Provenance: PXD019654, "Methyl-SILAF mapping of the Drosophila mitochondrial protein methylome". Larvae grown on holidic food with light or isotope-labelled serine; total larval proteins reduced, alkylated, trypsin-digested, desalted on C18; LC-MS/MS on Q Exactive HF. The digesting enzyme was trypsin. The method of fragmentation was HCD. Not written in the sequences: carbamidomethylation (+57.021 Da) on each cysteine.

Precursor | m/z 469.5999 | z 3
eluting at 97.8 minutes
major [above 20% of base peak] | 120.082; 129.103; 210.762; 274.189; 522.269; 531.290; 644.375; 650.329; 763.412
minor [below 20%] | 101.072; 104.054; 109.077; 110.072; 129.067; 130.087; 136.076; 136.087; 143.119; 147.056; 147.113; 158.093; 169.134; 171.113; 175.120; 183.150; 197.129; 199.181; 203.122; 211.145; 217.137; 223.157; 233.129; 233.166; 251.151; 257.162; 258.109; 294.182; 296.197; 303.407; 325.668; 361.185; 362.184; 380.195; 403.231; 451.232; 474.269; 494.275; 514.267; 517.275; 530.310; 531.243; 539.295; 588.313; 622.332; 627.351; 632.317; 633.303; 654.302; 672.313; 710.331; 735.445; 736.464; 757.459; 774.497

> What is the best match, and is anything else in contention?
HLEAAQLLGAEVR (confidence 99%)

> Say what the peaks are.
101.072: imm Q
110.072: imm H
129.067: internal GA
143.119: internal LG-CO
158.093: y1-NH3+
171.113: internal LG
175.120: y1+
223.157: a2+
251.151: b2+
257.162: y2-NH3+
258.109: internal GAE
274.189: y2+
325.668: b6++
362.184: b3-H2O+
380.195: b3+
403.231: y3+
451.232: b4+
474.269: y4+
494.275: a5+
514.267: y5-NH3+
522.269: b5+
531.290: y5+
622.332: a6+
627.351: y6-NH3+
632.317: b6-H2O+
633.303: b6-NH3+
644.375: y6+
650.329: b6+
757.459: y7+
763.412: b7+